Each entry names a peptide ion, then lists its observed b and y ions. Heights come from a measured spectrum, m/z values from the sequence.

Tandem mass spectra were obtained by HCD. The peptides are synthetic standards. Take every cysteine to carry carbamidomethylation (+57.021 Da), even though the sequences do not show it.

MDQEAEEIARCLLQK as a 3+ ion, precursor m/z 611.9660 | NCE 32
147.113 : 31 (y1),
247.075 : 40 (b2),
275.171 : 21 (y2),
375.133 : 13 (b3),
388.255 : 11 (y3),
409.239 : 2 (y6^2+),
444.758 : 6 (y7^2+),
501.300 : 10 (y8^2+),
504.176 : 6 (b4),
565.821 : 21 (y9^2+),
630.342 : 30 (y10^2+),
661.370 : 4 (y5),
665.861 : 75 (y11^2+),
730.382 : 73 (y12^2+),
794.412 : 57 (y13^2+),
817.471 : 6 (y6),
851.925 : 100 (y14^2+),
888.508 : 12 (y7),
1001.592 : 7 (y8),
1130.635 : 6 (y9),
1259.678 : 6 (y10),
1330.715 : 4 (y11),
1459.757 : 3 (y12)

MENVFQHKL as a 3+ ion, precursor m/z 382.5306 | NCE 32
132.102 : 16 (y1),
199.132 : 3 (y3^2+),
260.197 : 70 (y2),
261.090 : 41 (b2),
336.695 : 18 (y5^2+),
375.133 : 47 (b3),
386.229 : 9 (y6^2+),
397.256 : 100 (y3),
443.251 : 7 (y7^2+),
474.202 : 8 (b4),
507.772 : 3 (y8^2+),
525.314 : 18 (y4),
672.383 : 76 (y5),
771.451 : 14 (y6)

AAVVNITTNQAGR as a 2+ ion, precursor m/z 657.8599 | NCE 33
143.081 : 11 (b2),
175.119 : 3 (y1),
232.140 : 5 (y2),
242.150 : 53 (b3),
303.178 : 5 (y3),
341.218 : 6 (b4),
431.236 : 4 (y4),
455.261 : 5 (b5),
545.279 : 11 (y5),
568.345 : 5 (b6),
646.327 : 24 (y6),
747.374 : 100 (y7),
860.458 : 31 (y8),
974.501 : 83 (y9),
1073.570 : 34 (y10),
1172.638 : 3 (y11)

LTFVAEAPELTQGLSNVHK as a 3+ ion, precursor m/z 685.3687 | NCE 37
147.113 : 29 (y1),
215.139 : 68 (b2),
284.172 : 72 (y2),
349.203 : 4 (y6^2+),
362.207 : 15 (b3),
383.240 : 20 (y3),
461.276 : 7 (b4),
497.283 : 19 (y4),
548.809 : 5 (y10^2+),
584.315 : 54 (y5),
613.330 : 3 (y11^2+),
661.356 : 5 (b6),
661.857 : 77 (y12^2+),
697.375 : 33 (y13^2+),
732.393 : 3 (b7),
754.421 : 100 (y7),
882.479 : 23 (y8),
958.488 : 3 (b9),
983.527 : 70 (y9),
1096.611 : 34 (y10),
1225.654 : 15 (y11),
1322.706 : 58 (y12),
1393.743 : 8 (y13)

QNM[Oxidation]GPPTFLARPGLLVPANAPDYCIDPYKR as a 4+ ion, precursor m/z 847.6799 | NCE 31
175.119 : 17 (y1),
243.109 : 11 (b2),
282.169 : 9 (y4^2+),
390.144 : 7 (b3),
447.166 : 3 (b4),
476.239 : 4 (y7^2+),
557.771 : 14 (y8^2+),
560.600 : 2 (y14^3+),
563.330 : 100 (y4),
615.285 : 3 (y9^2+),
663.811 : 48 (y10^2+),
678.357 : 18 (y5),
699.330 : 7 (y11^2+),
748.888 : 4 (b14^2+),
791.441 : 16 (y6),
805.430 : 6 (b15^2+),
840.396 : 23 (y14^2+),
854.964 : 7 (b16^2+),
882.800 : 3 (y23^3+),
951.472 : 19 (y7),
981.185 : 3 (y26^3+),
1073.508 : 3 (b10),
1114.535 : 19 (y8),
1229.562 : 12 (y9),
1326.615 : 59 (y10),
1397.652 : 6 (y11),
1422.747 : 3 (y25^2+),
1511.695 : 4 (y12),
1679.785 : 7 (y14)